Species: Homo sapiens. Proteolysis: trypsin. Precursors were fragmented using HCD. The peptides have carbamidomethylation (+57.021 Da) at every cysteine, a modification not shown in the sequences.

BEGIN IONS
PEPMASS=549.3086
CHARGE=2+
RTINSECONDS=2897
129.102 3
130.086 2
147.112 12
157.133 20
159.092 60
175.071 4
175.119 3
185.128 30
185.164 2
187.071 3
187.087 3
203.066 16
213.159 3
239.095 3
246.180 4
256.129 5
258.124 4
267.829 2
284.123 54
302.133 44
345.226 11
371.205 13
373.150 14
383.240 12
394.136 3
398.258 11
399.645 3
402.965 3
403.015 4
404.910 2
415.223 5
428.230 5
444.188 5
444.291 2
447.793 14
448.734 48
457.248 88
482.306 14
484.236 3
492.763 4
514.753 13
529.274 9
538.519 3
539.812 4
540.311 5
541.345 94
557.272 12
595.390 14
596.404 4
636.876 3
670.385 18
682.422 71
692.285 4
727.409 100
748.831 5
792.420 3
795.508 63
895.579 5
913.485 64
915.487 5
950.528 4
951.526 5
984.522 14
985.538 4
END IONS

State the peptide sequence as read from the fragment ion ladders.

The precursor ion at m/z 549.3086 carries charge 2+, so its neutral mass is 1096.603 Da.

y ions read from the C-terminal end; the starting point is water plus a proton (19.018):
y1 175.119: +156.101 = R
y3 345.226: +170.107 = possibly A + V, or G + L/I (order not shown)
y4 444.291: +99.065 = V
y5 541.345: +97.054 = P
y6 670.385: +129.040 = a gap consistent with E
y7 727.409: +57.024 = G
y8 913.485: +186.076 = W
y9 984.522: +71.037 = A
Spacing between the final y ion and MH+: 113.09 = L/I

b-ion ladder, read starting at the N-terminus, from a single proton (1.007):
b2 185.128: +184.121 = possibly A + L/I (order not shown)
b3 371.205: +186.077 = W
b4 428.230: +57.025 = G
b5 557.272: +129.042 = a gap consistent with E

The steps fix LAWG(129.042 Da)PV(170.107 Da)R, where a mass stands for residues that they leave open. Leu and Ile weigh the same, so both are written L.

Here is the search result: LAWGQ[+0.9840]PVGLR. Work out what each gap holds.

- Q[+0.9840]: calculated 129.043, observed 129.042
- GL: calculated 170.106, observed 170.107
Whole peptide: calculated 1096.603 Da, measured 1096.603.

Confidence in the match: 99%
Labelled peaks: 175.119 y1 | 345.226 y3 | 444.291 y4 | 541.345 y5 | 670.385 y6 | 727.409 y7 | 913.485 y8 | 457.248 y8^2 | 984.522 y9 | 492.763 y9^2 | 185.128 b2 | 371.205 b3 | 428.230 b4 | 557.272 b5 | 448.734 y8-17^2 | 157.133 a2 | 529.274 a5 | 540.311 precursor-18^2 | 187.071 int GQ[+0.9840] | 258.124 int AW | 284.123 int GQ[+0.9840]P | 373.150 int WGQ[+0.9840] | 444.188 int AWGQ[+0.9840] | 159.092 imm. W
Apparently also in the isolation window: DSVLSLVHVK [z=2] - 147.112 y1 | 203.066 b2 | 246.180 y2 | 302.133 b3 | 383.240 y3 | 482.306 y4 | 595.390 y5 | 682.422 y6 | 795.508 y7 | 950.528 b9